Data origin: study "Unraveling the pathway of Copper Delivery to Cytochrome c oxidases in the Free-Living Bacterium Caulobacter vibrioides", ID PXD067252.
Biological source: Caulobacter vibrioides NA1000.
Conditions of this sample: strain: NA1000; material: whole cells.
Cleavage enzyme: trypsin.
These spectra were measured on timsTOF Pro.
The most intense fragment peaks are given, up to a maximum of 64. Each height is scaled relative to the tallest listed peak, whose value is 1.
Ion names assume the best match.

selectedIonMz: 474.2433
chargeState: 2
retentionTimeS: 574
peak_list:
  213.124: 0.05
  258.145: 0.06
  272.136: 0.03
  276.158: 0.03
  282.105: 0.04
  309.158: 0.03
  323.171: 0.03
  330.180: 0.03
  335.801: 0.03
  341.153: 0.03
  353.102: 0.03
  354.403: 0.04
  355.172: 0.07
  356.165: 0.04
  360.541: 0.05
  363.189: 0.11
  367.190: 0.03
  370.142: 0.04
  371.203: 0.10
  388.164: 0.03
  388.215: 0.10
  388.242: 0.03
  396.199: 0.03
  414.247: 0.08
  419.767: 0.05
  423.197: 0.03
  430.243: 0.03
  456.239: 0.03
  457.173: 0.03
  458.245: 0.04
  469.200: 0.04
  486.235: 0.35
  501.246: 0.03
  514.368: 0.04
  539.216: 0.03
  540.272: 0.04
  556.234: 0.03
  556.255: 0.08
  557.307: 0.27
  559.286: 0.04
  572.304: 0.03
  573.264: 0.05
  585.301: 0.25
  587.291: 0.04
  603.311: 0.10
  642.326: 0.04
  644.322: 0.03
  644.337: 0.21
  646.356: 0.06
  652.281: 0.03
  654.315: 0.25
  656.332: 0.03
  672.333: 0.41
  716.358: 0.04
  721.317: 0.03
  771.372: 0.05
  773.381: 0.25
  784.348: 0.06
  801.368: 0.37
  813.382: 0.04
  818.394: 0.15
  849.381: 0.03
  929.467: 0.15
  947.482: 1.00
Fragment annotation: 276.158 [y2 +EK], 363.189 [y3 +S], 367.190 [y6 2+ +RDV], 371.203 [b3 +VDR], 486.235 [b4 +D], 585.301 [b5 +V], 672.333 [b6 +S], 801.368 [b7 +E], 258.145 [y2-H2O], 716.358 [y6-NH3], 469.200 [b4-NH3], 654.315 [b6-H2O], 784.348 [b7-NH3], 557.307 [a5], 644.337 [a6], 773.381 [a7], 947.482 [parent]
Putative IDs:
#1 VDRDVSEK: firm, 99%
Modified residues: none
Theoretical neutral mass: 946.4720 Da
Precursor mass error: +0.1 ppm
Intensity explained: 64%
Source protein: Large ribosomal subunit protein bL17 (rplQ, B8H4G0)
Species: Caulobacter vibrioides
Measured neutral mass: 946.472 Da
Termini: one end was not made by the enzyme